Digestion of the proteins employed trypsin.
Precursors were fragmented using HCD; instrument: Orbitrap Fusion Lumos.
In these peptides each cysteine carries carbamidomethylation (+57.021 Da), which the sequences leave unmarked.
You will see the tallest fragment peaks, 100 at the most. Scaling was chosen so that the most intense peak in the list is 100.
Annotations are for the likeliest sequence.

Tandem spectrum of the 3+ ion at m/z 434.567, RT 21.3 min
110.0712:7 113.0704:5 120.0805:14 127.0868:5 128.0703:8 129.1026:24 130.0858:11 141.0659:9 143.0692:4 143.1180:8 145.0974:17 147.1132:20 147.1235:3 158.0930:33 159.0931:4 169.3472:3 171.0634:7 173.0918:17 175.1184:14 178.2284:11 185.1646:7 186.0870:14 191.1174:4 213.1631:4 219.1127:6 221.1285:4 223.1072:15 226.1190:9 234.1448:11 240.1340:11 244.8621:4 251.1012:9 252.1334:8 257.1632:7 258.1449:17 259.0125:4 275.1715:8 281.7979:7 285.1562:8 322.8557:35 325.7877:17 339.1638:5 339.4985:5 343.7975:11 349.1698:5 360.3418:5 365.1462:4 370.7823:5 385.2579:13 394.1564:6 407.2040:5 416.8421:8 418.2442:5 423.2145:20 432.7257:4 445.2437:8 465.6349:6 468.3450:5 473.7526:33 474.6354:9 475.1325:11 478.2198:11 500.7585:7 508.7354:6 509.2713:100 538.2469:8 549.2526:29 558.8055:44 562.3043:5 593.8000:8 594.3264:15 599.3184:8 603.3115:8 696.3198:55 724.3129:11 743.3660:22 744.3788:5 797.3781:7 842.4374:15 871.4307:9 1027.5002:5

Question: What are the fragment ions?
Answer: y1 +K 147.11; y2 +Q 275.17; y7++ 445.24; y8++ +G 473.75; y9++ +A 509.27; y10++ +V 558.81; y11++ +A 594.33; b2 +NA 186.09; b3 +V 285.16; y1-H2O 129.10; y1-NH3 130.09; y2-NH3 258.14; y9-NH3++ 500.76; b4-NH3 339.16; a2 158.09; a3 257.16

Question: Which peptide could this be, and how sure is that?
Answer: NAVAGVRETEQK
Confidence: 0.99

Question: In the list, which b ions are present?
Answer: b2 and b3.

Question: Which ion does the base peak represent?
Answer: The annotation at m/z 509.2713 is y9++, which stands for the last 9 residues (AGVRETEQK), charge 2+.

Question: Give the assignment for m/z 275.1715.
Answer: It is y2 at m/z 275.1715: the last 2 residues (QK), charge 1+.

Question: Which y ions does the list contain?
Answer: y1, y2, y7, y8, y9, y10 and y11.